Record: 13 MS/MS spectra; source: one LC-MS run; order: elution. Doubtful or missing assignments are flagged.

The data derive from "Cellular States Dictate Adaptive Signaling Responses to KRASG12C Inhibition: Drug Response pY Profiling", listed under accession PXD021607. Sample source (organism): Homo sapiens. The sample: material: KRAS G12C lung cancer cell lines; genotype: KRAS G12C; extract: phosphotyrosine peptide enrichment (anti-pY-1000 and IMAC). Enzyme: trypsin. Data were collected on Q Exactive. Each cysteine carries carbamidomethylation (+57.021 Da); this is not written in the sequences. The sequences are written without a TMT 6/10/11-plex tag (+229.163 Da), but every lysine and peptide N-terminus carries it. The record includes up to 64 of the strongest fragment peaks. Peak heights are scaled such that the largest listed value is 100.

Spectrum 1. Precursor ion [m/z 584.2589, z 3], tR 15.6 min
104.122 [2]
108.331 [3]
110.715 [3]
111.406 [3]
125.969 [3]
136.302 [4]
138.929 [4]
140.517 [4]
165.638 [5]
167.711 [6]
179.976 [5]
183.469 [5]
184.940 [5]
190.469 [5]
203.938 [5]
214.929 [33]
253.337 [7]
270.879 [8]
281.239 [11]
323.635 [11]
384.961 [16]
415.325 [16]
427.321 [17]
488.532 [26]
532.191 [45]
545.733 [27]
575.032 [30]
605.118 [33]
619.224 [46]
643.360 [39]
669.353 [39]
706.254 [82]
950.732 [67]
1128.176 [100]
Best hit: HNSTTSSTSSGGY[+79.9663]R
Chance of being right: 0.90
Assignments: 532.19 -> y4; 619.22 -> y5; 669.35 -> b4; 706.25 -> y6

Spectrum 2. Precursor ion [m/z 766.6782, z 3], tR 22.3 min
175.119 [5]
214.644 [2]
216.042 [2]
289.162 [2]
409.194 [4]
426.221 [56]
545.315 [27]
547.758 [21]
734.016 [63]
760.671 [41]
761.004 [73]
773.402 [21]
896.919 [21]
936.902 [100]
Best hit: SLDNNY[+79.9663]STPNERGDHNR
Chance of being right: 0.75
Alternative assignments: SLDNNYST[+79.9663]PNERGDHNR [0.10]; anything else [0.15]
Assignments for the first candidate: 175.12 -> y1; 216.04 -> Imm-Y(ph); 289.16 -> y2; 409.19 -> y3-NH3; 426.22 -> y3; 545.32 -> b3; 547.76 -> y9++; 734.02 -> prec-H3PO4+++; 760.67 -> prec-H2O+++; 761.00 -> prec-NH3+++; 773.40 -> b5; 936.90 -> b14++

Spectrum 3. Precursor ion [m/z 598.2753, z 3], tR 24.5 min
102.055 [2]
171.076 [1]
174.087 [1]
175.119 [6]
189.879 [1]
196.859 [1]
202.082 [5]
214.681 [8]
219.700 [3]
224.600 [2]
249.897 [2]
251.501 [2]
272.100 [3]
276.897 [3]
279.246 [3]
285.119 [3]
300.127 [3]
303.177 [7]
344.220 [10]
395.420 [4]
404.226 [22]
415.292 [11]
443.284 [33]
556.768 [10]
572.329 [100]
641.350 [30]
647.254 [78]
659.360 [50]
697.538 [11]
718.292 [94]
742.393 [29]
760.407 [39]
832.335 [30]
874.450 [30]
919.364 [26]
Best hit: NVESTNSNAY[+79.9663]TQR
Chance of being right: 0.99
Assignments: 102.06 -> Imm-E; 174.09 -> int. NS-CO; 175.12 -> y1; 202.08 -> int. NS; 303.18 -> y2; 404.23 -> y3; 415.29 -> a2; 443.28 -> b2; 572.33 -> b3; 641.35 -> b4-H2O; 647.25 -> y4; 659.36 -> b4; 718.29 -> y5; 742.39 -> b5-H2O; 760.41 -> b5; 832.34 -> y6; 874.45 -> b6; 919.36 -> y7

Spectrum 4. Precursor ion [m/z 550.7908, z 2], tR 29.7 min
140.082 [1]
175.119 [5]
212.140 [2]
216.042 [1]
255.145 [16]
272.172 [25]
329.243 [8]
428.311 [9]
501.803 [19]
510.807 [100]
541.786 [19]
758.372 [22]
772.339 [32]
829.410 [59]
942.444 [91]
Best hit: VVY[+79.9663]SAPR
Chance of being right: 0.98
Assignments: 175.12 -> y1; 216.04 -> Imm-Y(ph); 255.15 -> y2-NH3; 272.17 -> y2; 329.24 -> b1; 428.31 -> b2; 501.80 -> prec-H3PO4++; 541.79 -> prec-H2O++; 758.37 -> b4; 772.34 -> y6; 829.41 -> b5

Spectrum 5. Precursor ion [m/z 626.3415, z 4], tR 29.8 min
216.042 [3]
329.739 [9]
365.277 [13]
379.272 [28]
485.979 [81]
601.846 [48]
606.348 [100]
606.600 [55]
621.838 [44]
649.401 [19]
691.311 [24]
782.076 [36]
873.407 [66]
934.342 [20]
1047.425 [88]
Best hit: KAVPKEDIY[+79.9663]SGGGGGGSR
Chance of being right: 0.90
Assignments: 216.04 -> Imm-Y(ph); 329.74 -> b2++; 379.27 -> b3++; 485.98 -> b7+++; 601.85 -> prec-H3PO4++++; 621.84 -> prec-H2O++++; 691.31 -> y9; 873.41 -> y15++; 934.34 -> y10; 1047.43 -> y11

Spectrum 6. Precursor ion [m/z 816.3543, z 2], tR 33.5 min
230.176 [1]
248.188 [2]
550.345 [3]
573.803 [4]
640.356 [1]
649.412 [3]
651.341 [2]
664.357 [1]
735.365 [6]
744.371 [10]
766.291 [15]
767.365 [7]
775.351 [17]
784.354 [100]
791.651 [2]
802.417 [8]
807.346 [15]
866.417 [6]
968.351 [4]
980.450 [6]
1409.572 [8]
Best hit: TM[+15.9949]SVSDFNY[+79.9663]SR
Chance of being right: 0.60
Alternative assignments: anything else [0.40]
Assignments: 664.36 -> b4; 766.29 -> y5; 767.37 -> prec-H3PO4++; 784.35 -> prec-CH4SO++; 802.42 -> b6-CH4SO; 807.35 -> prec-H2O++; 866.42 -> b6; 968.35 -> y7

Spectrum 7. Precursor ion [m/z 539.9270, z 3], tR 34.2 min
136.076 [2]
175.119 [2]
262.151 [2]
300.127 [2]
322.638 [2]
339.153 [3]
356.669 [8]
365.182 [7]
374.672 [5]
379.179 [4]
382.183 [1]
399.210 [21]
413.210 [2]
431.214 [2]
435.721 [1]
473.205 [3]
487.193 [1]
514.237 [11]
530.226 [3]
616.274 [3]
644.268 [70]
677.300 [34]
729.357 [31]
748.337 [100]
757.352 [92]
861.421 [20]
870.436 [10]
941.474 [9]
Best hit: Y[+79.9663]GNIIAYDHSR
Chance of being right: 0.99
Assignments: 136.08 -> Imm-Y; 175.12 -> y1; 262.15 -> y2; 339.15 -> y5++; 374.67 -> y6++; 382.18 -> y3-NH3; 399.21 -> y3; 431.21 -> y7++; 487.19 -> int. AYDH; 514.24 -> y4; 530.23 -> b2; 616.27 -> a3; 644.27 -> b3; 677.30 -> y5; 729.36 -> a4; 748.34 -> y6; 757.35 -> b4; 861.42 -> y7; 870.44 -> b5; 941.47 -> b6

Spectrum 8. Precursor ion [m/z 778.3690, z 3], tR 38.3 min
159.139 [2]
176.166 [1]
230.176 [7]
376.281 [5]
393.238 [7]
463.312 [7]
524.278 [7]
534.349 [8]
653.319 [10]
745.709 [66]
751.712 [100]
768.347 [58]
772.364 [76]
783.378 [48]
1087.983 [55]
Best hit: YMEDSTY[+79.9663]Y[+79.9663]KASK
Chance of being right: 0.65
Alternative assignments: YMEDST[+79.9663]Y[+79.9663]YKASK [0.15]; YMEDST[+79.9663]YY[+79.9663]KASK [0.10]
Assignments for the first candidate: 376.28 -> y1; 393.24 -> b1; 463.31 -> y2; 524.28 -> b2; 534.35 -> y3; 653.32 -> b3; 745.71 -> prec-H3PO4+++; 768.35 -> b4; 772.36 -> prec-H2O+++; 783.38 -> y8++

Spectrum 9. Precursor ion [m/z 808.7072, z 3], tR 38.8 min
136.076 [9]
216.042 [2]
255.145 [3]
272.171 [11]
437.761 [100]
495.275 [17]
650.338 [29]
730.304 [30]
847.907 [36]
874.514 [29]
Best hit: AY[+79.9663]ADSYYYEDGGMKPR
Chance of being right: 0.65
Alternative assignments: AYADSY[+79.9663]YYEDGGMKPR [0.10]; AYADSYY[+79.9663]YEDGGMKPR [0.10]; anything else [0.15]
Assignments for the first candidate: 136.08 -> Imm-Y; 216.04 -> Imm-Y(ph); 255.15 -> y2-NH3; 272.17 -> y2; 437.76 -> y6++; 495.28 -> y7++; 730.30 -> b4; 847.91 -> y12++; 874.51 -> y6

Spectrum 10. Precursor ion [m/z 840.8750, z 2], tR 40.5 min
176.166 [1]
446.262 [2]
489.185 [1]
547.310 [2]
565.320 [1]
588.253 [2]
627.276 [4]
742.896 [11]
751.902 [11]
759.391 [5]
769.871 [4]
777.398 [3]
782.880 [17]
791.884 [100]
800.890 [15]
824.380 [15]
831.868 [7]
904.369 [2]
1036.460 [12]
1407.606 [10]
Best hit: S[+79.9663]FTPDHVVY[+79.9663]AR
Chance of being right: 0.80
Alternative assignments: SFT[+79.9663]PDHVVY[+79.9663]AR [0.15]
Assignments for the first candidate: 446.26 -> b2-H3PO4; 489.19 -> y3; 547.31 -> b3-H3PO4; 588.25 -> y4; 627.28 -> b3-H2O; 759.39 -> b5-H3PO4; 791.88 -> prec-H3PO4++; 824.38 -> y6; 831.87 -> prec-H2O++; 1036.46 -> y8

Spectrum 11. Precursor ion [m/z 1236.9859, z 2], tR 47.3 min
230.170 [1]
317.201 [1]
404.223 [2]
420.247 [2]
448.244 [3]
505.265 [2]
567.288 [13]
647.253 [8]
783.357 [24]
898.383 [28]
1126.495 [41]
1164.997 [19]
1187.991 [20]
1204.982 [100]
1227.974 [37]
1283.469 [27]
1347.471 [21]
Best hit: SMGYDDLDYGM[+15.9949]MSDY[+79.9663]GTAR
Chance of being right: 0.60
Alternative assignments: SMGYDDLDY[+79.9663]GM[+15.9949]MSDYGTAR [0.15]; SMGYDDLDY[+79.9663]GMM[+15.9949]SDYGTAR [0.15]; anything else [0.10]
Assignments for the first candidate: 230.17 -> cleaved tag; 317.20 -> b1; 404.22 -> y4; 420.25 -> a2; 448.24 -> b2; 505.27 -> b3; 647.25 -> y5; 783.36 -> b5; 898.38 -> b6; 1126.50 -> b8; 1187.99 -> prec-H3PO4++; 1204.98 -> prec-CH4SO++; 1227.97 -> prec-H2O++; 1347.47 -> y11

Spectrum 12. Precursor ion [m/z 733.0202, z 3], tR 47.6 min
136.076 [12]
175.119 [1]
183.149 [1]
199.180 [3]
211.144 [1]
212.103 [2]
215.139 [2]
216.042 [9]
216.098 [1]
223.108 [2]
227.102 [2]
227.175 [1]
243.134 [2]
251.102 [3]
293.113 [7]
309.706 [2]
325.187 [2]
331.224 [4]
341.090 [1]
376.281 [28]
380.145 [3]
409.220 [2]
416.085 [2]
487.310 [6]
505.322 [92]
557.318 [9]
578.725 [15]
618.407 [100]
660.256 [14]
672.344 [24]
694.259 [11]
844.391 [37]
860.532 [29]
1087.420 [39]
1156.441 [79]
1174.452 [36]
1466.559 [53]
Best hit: TPEDGDY[+79.9663]SYEIIEK
Chance of being right: 0.98
Assignments: 136.08 -> Imm-Y; 199.18 -> int. II-CO; 215.14 -> int. EI-CO; 216.04 -> Imm-Y(ph); 223.11 -> int. SY-CO; 227.10 -> int. PE; 227.18 -> int. II; 243.13 -> int. EI; 251.10 -> int. SY; 293.11 -> int. YE; 309.71 -> y3++; 331.22 -> b1; 376.28 -> y1; 380.15 -> int. SYE; 416.09 -> int. GDY[+79.9663]; 487.31 -> y2-H2O; 505.32 -> y2; 557.32 -> b3; 618.41 -> y3; 672.34 -> b4; 844.39 -> b6; 860.53 -> y5; 1087.42 -> b7; 1156.44 -> b8-H2O; 1174.45 -> b8; 1466.56 -> b10

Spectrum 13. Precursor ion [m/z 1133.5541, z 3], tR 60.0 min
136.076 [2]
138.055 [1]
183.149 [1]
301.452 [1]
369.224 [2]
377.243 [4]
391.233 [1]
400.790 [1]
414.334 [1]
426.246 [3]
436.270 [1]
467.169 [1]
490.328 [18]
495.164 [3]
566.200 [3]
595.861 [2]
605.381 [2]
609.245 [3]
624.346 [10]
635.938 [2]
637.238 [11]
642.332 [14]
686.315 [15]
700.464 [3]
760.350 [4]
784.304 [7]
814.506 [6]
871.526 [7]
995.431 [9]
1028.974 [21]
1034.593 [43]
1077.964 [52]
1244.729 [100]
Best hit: FIPINGYPIPPGY[+79.9663]AAFPAAHY[+79.9663]QPTGPPR
Chance of being right: 0.90
Assignments: 136.08 -> Imm-Y; 369.22 -> y3; 377.24 -> b1; 426.25 -> y4; 490.33 -> b2; 495.16 -> int. PPGY[+79.9663]; 566.20 -> int. PPGY[+79.9663]A; 624.35 -> y6; 637.24 -> int. PPGY[+79.9663]AA; 686.32 -> y12++; 700.46 -> b4; 814.51 -> b5; 871.53 -> b6; 995.43 -> y8; 1034.59 -> b7; 1077.96 -> y19++; 1244.73 -> b9